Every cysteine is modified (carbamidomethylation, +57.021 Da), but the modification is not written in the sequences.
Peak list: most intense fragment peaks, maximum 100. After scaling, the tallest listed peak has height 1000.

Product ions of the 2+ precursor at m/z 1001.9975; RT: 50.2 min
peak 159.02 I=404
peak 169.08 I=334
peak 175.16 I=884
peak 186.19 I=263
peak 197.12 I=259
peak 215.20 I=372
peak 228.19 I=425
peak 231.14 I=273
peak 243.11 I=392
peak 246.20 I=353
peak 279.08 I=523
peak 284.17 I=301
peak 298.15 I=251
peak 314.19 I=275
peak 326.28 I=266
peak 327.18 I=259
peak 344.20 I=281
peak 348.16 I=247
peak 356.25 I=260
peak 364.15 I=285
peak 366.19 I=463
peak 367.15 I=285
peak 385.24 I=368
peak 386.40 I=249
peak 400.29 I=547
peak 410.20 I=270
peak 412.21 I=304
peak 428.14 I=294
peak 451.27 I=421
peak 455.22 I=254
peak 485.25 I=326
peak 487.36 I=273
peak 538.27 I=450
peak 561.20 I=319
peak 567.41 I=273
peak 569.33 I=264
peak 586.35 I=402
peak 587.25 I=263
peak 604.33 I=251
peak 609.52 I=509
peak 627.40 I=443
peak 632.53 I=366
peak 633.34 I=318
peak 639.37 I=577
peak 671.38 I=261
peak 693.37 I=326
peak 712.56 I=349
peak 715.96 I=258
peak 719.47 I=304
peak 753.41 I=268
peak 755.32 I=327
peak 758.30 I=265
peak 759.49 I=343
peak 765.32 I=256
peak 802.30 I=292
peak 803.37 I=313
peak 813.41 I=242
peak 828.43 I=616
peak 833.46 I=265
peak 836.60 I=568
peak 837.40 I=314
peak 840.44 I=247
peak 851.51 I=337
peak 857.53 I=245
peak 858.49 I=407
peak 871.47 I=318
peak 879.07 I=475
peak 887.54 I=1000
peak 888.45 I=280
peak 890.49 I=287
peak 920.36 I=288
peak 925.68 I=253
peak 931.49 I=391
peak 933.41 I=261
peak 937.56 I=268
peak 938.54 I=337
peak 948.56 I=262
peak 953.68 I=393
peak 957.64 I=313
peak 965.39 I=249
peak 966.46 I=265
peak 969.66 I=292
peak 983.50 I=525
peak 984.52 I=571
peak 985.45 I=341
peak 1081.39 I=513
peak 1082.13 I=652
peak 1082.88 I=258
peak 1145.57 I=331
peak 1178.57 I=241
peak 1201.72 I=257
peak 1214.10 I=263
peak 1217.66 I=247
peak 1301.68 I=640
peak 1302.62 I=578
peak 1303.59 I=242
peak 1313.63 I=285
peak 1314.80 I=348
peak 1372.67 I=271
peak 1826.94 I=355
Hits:
1) KILEFAGVEDVYTSSCGK 0.90
Mods: only the fixed ones; Protein's organism: Trypanosoma brucei; Observed mass: 2001.980 Da
Matched peaks:
y_3	364.15
y_4	451.27
y_5	538.27
y_6	639.37
y_7	802.30
y_10	1145.57
y_12	1301.68
y_13	1372.67
b_7	759.49
b_8	858.49
b_11	1201.72
y_2-H2O	186.19
b_8-H2O	840.44
b_9-H2O	969.66
y_12 isotope	1302.62

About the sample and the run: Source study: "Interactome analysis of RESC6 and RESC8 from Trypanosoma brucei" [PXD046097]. Organism: Trypanosoma brucei. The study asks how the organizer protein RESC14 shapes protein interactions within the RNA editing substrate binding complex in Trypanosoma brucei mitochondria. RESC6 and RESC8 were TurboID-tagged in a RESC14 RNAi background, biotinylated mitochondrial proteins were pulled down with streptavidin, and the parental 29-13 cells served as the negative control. Biotin labelling (100 µM, 20 min), mitochondrial isolation, streptavidin bead pulldown, SDS-aided on-bead precipitation and trypsin digestion; nano-LC on a 65 cm CSH C18 column, Orbitrap Fusion Lumos, DDA with HCD and ion trap MS2. Conditions of this sample: strain: procyclic form 29-13; material: mitochondrial extract; extract: streptavidin pulldown of biotinylated proteins; genotype: RESC8-TurboID, RESC14 RNAi. The digestion used trypsin. Spectra were acquired by HCD fragmentation; the instrument was Orbitrap Fusion Lumos. MS2 resolution: low (0.5 m/z tolerance).